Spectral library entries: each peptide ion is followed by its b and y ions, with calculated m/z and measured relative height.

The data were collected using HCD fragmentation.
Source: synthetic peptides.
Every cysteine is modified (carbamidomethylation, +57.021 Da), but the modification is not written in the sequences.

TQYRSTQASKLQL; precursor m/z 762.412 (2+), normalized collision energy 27
#1 230.114 11 <b2>
#2 260.160 26 <y2>
#3 373.245 15 <y3>
#4 393.177 2 <b3>
#5 468.730 4 <b8²⁺>
#6 501.340 13 <y4>
#7 512.246 2 <b9²⁺>
#8 549.278 6 <b4>
#9 576.294 18 <b10²⁺>
#10 588.372 12 <y5>
#11 632.836 99 <b11²⁺>
#12 636.310 3 <b5>
#13 647.859 2 <y11²⁺>
#14 659.409 5 <y6>
#15 696.865 100 <b12²⁺>
#16 711.889 1 <y12²⁺>
#17 737.358 7 <b6>
#18 865.416 20 <b7>
#19 936.453 39 <b8>
#20 975.547 2 <y9>
#21 1023.485 49 <b9>
#22 1151.580 43 <b10>
#23 1264.664 33 <b11>
#24 1294.711 4 <y11>

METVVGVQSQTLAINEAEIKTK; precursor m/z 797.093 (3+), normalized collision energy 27
#1 147.113 15 <y1>
#2 248.160 12 <y2>
#3 261.090 38 <b2>
#4 362.138 35 <b3>
#5 376.255 11 <y3>
#6 461.206 15 <b4>
#7 489.340 9 <y4>
#8 560.275 19 <b5>
#9 837.457 31 <y15²⁺>
#10 915.502 100 <y17²⁺>
#11 931.455 13 <b9>
#12 932.505 25 <y8>
#13 965.036 97 <y18²⁺>
#14 1014.570 49 <y19²⁺>
#15 1045.589 26 <y9>
#16 1059.514 20 <b10>
#17 1065.094 60 <y20²⁺>
#18 1116.626 41 <y10>
#19 1129.616 11 <y21²⁺>
#20 1330.758 29 <y12>

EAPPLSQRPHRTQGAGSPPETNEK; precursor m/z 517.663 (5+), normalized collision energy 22
#1 147.113 3 <y1>
#2 201.087 11 <b2>
#3 246.127 2 <y4²⁺>
#4 359.174 10 <y6²⁺>
#5 390.198 10 <y3>
#6 407.701 48 <y7²⁺>
#7 451.217 5 <y8²⁺>
#8 491.243 74 <y14³⁺>
#9 491.246 74 <y4>
#10 519.274 5 <b14³⁺>
#11 590.971 43 <b17³⁺>
#12 620.289 66 <y5>
#13 693.010 9 <y19³⁺>
#14 717.341 100 <y6>

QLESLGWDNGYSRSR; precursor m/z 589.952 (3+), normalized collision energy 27
#1 175.119 7 <y1>
#2 242.150 7 <b2>
#3 363.188 2 <y6²⁺>
#4 371.193 3 <b3>
#5 420.210 13 <y7²⁺>
#6 477.723 10 <y8²⁺>
#7 570.763 15 <y9²⁺>
#8 599.273 100 <y10²⁺>
#9 655.815 22 <y11²⁺>
#10 699.331 42 <y12²⁺>
#11 763.853 56 <y13²⁺>
#12 820.395 7 <y14²⁺>
#13 839.412 2 <y7>

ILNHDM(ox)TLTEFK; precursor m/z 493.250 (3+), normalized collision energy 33
#1 147.113 57 <y1>
#2 227.175 16 <b2>
#3 262.639 2 <y4²⁺>
#4 294.181 100 <y2>
#5 297.156 3 <b5²⁺>
#6 370.673 2 <b6²⁺>
#7 421.197 3 <b7²⁺>
#8 423.224 12 <y3>
#9 478.277 2 <b4>
#10 524.271 53 <y4>
#11 528.263 6 <b9²⁺>
#12 569.266 55 <y9²⁺>
#13 593.304 6 <b5>
#14 626.287 46 <y10²⁺>
#15 637.356 18 <y5>
#16 666.319 4 <b11²⁺>
#17 682.829 47 <y11²⁺>
#18 738.403 13 <y6>
#19 841.387 14 <b7>
#20 885.439 7 <y7>
#21 1000.466 21 <y8>
#22 1137.525 4 <y9>

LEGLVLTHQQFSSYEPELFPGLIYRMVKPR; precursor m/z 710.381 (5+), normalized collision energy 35
#1 175.119 5 <y1>
#2 243.134 24 <b2>
#3 272.172 5 <y2>
#4 300.155 18 <b3>
#5 400.267 1 <y3>
#6 413.239 6 <b4>
#7 443.932 17 <y11³⁺>
#8 475.274 1 <y7²⁺>
#9 492.955 1 <y12³⁺>
#10 496.282 1 <b9²⁺>
#11 499.335 1 <y4>
#12 512.308 3 <b5>
#13 531.816 3 <y8²⁺>
#14 560.311 4 <b10²⁺>
#15 588.358 2 <y9²⁺>
#16 606.015 14 <y15³⁺>
#17 616.868 13 <y10²⁺>
#18 630.376 2 <y5>
#19 633.846 3 <b11²⁺>
#20 665.395 100 <y11²⁺>
#21 677.362 2 <b12²⁺>
#22 720.878 2 <b13²⁺>
#23 738.929 34 <y12²⁺>
#24 795.471 28 <y13²⁺>
#25 859.992 12 <y14²⁺>
#26 866.931 2 <b15²⁺>
#27 908.519 49 <y15²⁺>
#28 915.457 1 <b16²⁺>
#29 949.540 1 <y7>
#30 973.040 3 <y16²⁺>
#31 991.557 1 <b9>
#32 1054.572 1 <y17²⁺>
#33 1119.616 3 <b10>
#34 1266.684 2 <b11>
#35 1329.782 1 <y11>
#36 1353.716 1 <b12>
#37 1440.748 1 <b13>
#38 1732.854 1 <b15>

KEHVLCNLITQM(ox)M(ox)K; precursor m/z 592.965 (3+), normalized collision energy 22
#1 147.113 2 <y1>
#2 258.145 1 <b2>
#3 294.148 2 <y2>
#4 304.182 1 <b5²⁺>
#5 335.649 9 <y5²⁺>
#6 384.197 6 <b6²⁺>
#7 392.191 8 <y6²⁺>
#8 395.204 2 <b3>
#9 441.219 22 <b7²⁺>
#10 448.733 3 <y7²⁺>
#11 494.272 4 <b4>
#12 497.761 100 <b8²⁺>
#13 505.754 1 <y8²⁺>
#14 554.303 55 <b9²⁺>
#15 569.242 10 <y4>
#16 585.769 5 <y9²⁺>
#17 604.826 10 <b10²⁺>
#18 642.311 3 <y10²⁺>
#19 668.856 2 <b11²⁺>
#20 670.290 86 <y5>
#21 691.846 1 <y11²⁺>
#22 742.373 1 <b12²⁺>
#23 760.375 2 <y12²⁺>
#24 767.387 3 <b6>
#25 783.374 43 <y6>
#26 815.891 1 <b13²⁺>
#27 824.896 1 <y13²⁺>
#28 881.430 8 <b7>
#29 896.458 3 <y7>
#30 994.514 15 <b8>
#31 1010.501 3 <y8>
#32 1107.598 3 <b9>

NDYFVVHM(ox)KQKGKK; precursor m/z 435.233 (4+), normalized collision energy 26
#1 147.113 11 <y1>
#2 230.077 12 <b2>
#3 275.208 1 <y2>
#4 332.229 2 <y3>
#5 334.196 6 <y8³⁺>
#6 367.218 14 <y9³⁺>
#7 393.140 2 <b3>
#8 400.241 46 <y10³⁺>
#9 432.260 5 <y7²⁺>
#10 449.264 100 <y11³⁺>
#11 500.790 19 <y8²⁺>
#12 503.618 40 <y12³⁺>
#13 541.961 22 <y13³⁺>
#14 550.324 29 <y9²⁺>
#15 599.858 24 <y10²⁺>
#16 673.392 24 <y11²⁺>

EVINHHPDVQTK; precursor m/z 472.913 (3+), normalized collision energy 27
#1 147.113 13 <y1>
#2 229.118 17 <b2>
#3 248.160 9 <y2>
#4 344.187 78 <y6²⁺>
#5 365.685 2 <b6²⁺>
#6 376.219 2 <y3>
#7 412.717 11 <y7²⁺>
#8 471.725 3 <b8²⁺>
#9 475.287 15 <y4>
#10 481.246 33 <y8²⁺>
#11 521.259 7 <b9²⁺>
#12 538.268 55 <y9²⁺>
#13 585.289 4 <b10²⁺>
#14 590.314 14 <y5>
#15 594.810 100 <y10²⁺>
#16 635.812 8 <b11²⁺>
#17 644.344 10 <y11²⁺>
#18 687.367 58 <y6>
#19 730.363 5 <b6>
#20 824.426 18 <y7>

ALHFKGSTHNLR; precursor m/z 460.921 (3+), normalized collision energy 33
#1 175.119 24 <y1>
#2 185.128 12 <b2>
#3 270.156 48 <y4²⁺>
#4 288.203 13 <y2>
#5 320.680 12 <y5²⁺>
#6 322.187 48 <b3>
#7 364.196 3 <y6²⁺>
#8 392.707 23 <y7²⁺>
#9 402.246 75 <y3>
#10 456.754 61 <y8²⁺>
#11 469.256 7 <b4>
#12 490.259 3 <b9²⁺>
#13 530.288 80 <y9²⁺>
#14 539.305 48 <y4>
#15 598.818 74 <y10²⁺>
#16 640.353 16 <y5>
#17 654.372 3 <b6>
#18 655.360 3 <y11²⁺>
#19 727.385 15 <y6>
#20 784.406 100 <y7>
#21 912.501 52 <y8>
#22 1059.569 20 <y9>

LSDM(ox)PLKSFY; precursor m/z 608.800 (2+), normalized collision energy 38
#1 182.081 100 <y1>
#2 201.123 32 <b2>
#3 316.150 81 <b3>
#4 329.150 32 <y2>
#5 377.710 9 <y6²⁺>
#6 416.182 4 <y3>
#7 444.728 1 <b8²⁺>
#8 451.228 6 <y7²⁺>
#9 463.186 23 <b4>
#10 544.277 69 <y4>
#11 560.238 17 <b5>
#12 657.361 11 <y5>
#13 673.323 5 <b6>
#14 754.413 62 <y6>
#15 801.417 2 <b7>
#16 888.450 5 <b8>
#17 901.449 3 <y7>
#18 1016.476 2 <y8>
#19 1035.518 2 <b9>
#20 1103.508 4 <y9>

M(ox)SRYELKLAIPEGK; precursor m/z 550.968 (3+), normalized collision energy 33
#1 147.113 8 <y1>
#2 204.134 41 <y2>
#3 215.618 1 <y4²⁺>
#4 235.075 1 <b2>
#5 272.160 1 <y5²⁺>
#6 333.177 4 <y3>
#7 342.145 4 <b5²⁺>
#8 364.221 1 <y7²⁺>
#9 391.176 1 <b3>
#10 398.687 1 <b6²⁺>
#11 428.269 7 <y8²⁺>
#12 430.230 100 <y4>
#13 462.734 5 <b7²⁺>
#14 484.811 5 <y9²⁺>
#15 519.276 21 <b8²⁺>
#16 543.314 16 <y5>
#17 554.239 2 <b4>
#18 554.795 15 <b9²⁺>
#19 611.337 7 <b10²⁺>
#20 614.351 33 <y6>
#21 659.863 1 <b11²⁺>
#22 683.282 34 <b5>
#23 724.384 4 <b12²⁺>
#24 727.435 26 <y7>
#25 752.430 1 <y13²⁺>
#26 752.895 1 <b13²⁺>
#27 796.366 36 <b6>
#28 855.530 3 <y8>
#29 924.461 9 <b7>
#30 1037.545 1 <b8>
#31 1108.582 1 <b9>
#32 1221.666 2 <b10>

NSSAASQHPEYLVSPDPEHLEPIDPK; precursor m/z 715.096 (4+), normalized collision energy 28
#1 147.113 4 <y1>
#2 202.082 21 <b2>
#3 244.166 100 <y2>
#4 289.114 2 <b3>
#5 359.193 2 <y3>
#6 360.151 2 <b4>
#7 431.188 1 <b5>
#8 462.902 1 <y12³⁺>
#9 474.761 3 <y8²⁺>
#10 569.329 6 <y5>
#11 586.752 1 <b11²⁺>
#12 587.809 17 <y10²⁺>
#13 643.294 2 <b12²⁺>
#14 645.322 1 <y11²⁺>
#15 692.349 2 <y18³⁺>
#16 693.849 9 <y12²⁺>
#17 698.372 3 <y6>
#18 737.365 11 <y13²⁺>
#19 738.036 2 <y19³⁺>
#20 786.899 5 <y14²⁺>
#21 809.732 6 <y21³⁺>
#22 811.456 3 <y7>
#23 833.411 13 <y22³⁺>
#24 833.731 15 <b23³⁺>
#25 842.384 1 <b16²⁺>
#26 843.441 2 <y15²⁺>
#27 857.091 13 <y23³⁺>
#28 886.101 16 <y24³⁺>
#29 924.973 1 <y16²⁺>
#30 948.515 1 <y8>
#31 1038.020 3 <y18²⁺>
#32 1174.610 1 <y10>
#33 1386.690 1 <y12>

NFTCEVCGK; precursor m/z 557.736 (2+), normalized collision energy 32
#1 147.113 5 <y1>
#2 204.134 14 <y2>
#3 262.119 23 <b2>
#4 363.166 6 <b3>
#5 364.165 53 <y3>
#6 376.657 7 <y6²⁺>
#7 427.181 5 <y7²⁺>
#8 463.233 25 <y4>
#9 500.715 2 <y8²⁺>
#10 592.276 23 <y5>
#11 751.308 1 <b6>
#12 752.307 53 <y6>
#13 853.354 100 <y7>
#14 1000.423 4 <y8>